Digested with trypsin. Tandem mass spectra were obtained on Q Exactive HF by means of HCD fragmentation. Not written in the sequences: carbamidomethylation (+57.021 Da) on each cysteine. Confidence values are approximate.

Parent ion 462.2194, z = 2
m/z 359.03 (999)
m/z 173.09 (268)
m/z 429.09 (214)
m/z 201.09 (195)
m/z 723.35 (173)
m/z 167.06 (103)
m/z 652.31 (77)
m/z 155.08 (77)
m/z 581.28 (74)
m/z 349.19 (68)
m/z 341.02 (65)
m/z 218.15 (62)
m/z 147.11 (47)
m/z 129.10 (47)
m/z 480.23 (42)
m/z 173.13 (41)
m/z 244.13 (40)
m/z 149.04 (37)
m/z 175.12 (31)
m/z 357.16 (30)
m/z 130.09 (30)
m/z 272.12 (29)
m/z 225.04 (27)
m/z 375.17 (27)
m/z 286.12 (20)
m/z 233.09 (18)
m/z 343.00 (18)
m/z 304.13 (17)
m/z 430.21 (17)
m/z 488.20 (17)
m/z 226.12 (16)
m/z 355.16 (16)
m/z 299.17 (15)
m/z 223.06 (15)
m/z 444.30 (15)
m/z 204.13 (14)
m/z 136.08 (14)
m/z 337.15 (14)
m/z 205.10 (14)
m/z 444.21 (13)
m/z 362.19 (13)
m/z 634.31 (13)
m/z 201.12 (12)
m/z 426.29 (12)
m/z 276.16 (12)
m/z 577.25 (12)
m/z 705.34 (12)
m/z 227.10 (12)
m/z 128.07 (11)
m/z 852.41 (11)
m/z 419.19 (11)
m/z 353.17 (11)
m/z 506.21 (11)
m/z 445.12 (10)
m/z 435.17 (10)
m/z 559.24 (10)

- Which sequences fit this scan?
  AEAATMMAK
Reliability: very high, 99%

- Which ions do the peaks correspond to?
  129.10 = y1-H2O, 130.09 = y1-NH3, 147.11 = y1, 173.09 = a2, 201.09 = b2, 201.12 = y2-NH3, 218.15 = y2, 244.13 = a3, 272.12 = b3, 286.12 = int. ATM-H2O, 304.13 = int. ATM, 349.19 = y3, 353.17 = y7-H2O^2, 375.17 = int. AATM, 435.17 = int. ATMM, 480.23 = y4, 581.28 = y5, 634.31 = y6-H2O, 652.31 = y6, 705.34 = y7-H2O, 723.35 = y7

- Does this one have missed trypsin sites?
  Missed cleavages: none.

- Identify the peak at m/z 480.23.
  That's y4 at m/z 480.23, in other words the last 4 residues (MMAK), charge 1+.